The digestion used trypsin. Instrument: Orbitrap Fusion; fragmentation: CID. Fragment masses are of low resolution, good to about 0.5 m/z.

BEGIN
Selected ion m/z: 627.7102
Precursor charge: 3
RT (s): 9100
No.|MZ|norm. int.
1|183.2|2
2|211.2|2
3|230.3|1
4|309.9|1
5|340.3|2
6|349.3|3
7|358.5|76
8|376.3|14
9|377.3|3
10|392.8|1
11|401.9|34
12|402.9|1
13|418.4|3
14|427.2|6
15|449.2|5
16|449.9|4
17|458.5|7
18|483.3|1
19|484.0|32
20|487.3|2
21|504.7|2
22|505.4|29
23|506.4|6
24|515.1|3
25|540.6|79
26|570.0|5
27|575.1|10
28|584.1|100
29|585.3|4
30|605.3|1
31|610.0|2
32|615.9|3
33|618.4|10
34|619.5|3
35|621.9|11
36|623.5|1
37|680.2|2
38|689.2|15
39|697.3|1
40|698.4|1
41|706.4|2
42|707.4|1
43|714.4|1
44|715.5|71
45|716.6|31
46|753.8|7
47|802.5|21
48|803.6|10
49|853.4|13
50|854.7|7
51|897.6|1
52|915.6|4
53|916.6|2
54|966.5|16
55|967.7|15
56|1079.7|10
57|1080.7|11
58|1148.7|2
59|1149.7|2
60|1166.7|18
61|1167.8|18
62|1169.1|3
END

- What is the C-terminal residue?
  Lysine, K.

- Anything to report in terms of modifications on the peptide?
  Yes - a TMT 6/10/11-plex tag on the N-terminus and a TMT 6/10/11-plex tag on K12.

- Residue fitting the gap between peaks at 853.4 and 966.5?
  The step is 113.1; leucine or isoleucine (L/I) has residue mass 113.1 and matches it.

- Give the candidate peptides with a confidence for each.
  (+229.16)-FVETFILSPIEK(+229.16)
P(correct): 99%
Also possible: -

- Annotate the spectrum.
  b8++ = 584.1, b7++ = 540.6, y4++ = 358.5, y4+ = 715.5, y5++ = 401.9, b6++ = 484.0, y4+ isotope = 716.6, y2+ = 505.4, y5+ = 802.5, b8+ = 1166.7, b6+ = 966.5, b10++ = 689.2, y1+ = 376.3, b5+ = 853.4, prec-H2O+++ = 621.9, y3+ = 618.4, y5+ isotope = 803.6, b7+ = 1079.7, y6++ = 458.5, y2+ isotope = 506.4, b5++ = 427.2, y6-H2O++ = 449.2, y6+ = 915.6, a1+ = 349.3, y3+ isotope = 619.5, y7++ = 515.1, b4+ = 706.4, y6+ isotope = 916.6, b4+ isotope = 707.4

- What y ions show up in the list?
  y1, y2, y3, y4, y5, y6 and y7.